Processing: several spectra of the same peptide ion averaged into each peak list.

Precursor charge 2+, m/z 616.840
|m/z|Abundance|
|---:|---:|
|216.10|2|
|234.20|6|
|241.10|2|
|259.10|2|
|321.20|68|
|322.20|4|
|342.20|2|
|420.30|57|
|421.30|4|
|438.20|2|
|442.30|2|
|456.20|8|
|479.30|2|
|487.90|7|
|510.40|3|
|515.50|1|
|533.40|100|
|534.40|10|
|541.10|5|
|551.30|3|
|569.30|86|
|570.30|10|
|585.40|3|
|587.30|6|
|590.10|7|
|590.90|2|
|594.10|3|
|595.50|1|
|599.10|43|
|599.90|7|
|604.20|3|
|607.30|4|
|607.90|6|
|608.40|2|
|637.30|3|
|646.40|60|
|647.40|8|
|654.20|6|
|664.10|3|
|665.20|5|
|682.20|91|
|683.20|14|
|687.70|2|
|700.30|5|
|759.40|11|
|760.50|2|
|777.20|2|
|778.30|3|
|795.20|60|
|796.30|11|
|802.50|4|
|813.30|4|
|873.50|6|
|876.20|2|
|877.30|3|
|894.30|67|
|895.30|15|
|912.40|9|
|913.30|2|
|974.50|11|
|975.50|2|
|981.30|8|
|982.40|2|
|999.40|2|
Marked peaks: y5 (533.40), b5-18 (569.30), y3 (321.20), y6 (646.40), y4 (420.30), y7 (759.40), y9 (974.50), y5+i (534.40), b8 (912.40), b4-18 (456.20), y6+i (647.40), y9(2+) (487.90), b5 (587.30), parent-18(2+) (607.90), y2 (234.20), y8 (873.50), b6 (700.30), y4+i (421.30), b7 (813.30), y9+i (975.50), b3-18 (342.20), b2 (259.10), y7+i (760.50), b8+i (913.30), b2-18 (241.10)
Top hit: EETNLIIVSSK
Estimated probability: 0.99
Mods: none
Monoisotopic mass: 1231.6660 Da
Share of listed intensity explained: 54%
From protein: Vitellogenin-1 (VTG1, P87498)
Residues: 902-912
Protein's organism: Gallus gallus
Residues the ladder does not order: S10-K11

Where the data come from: The sample derives from Gallus gallus. Fragmentation | CID. Fragments were measured at unit resolution, so match them within 0.5 m/z.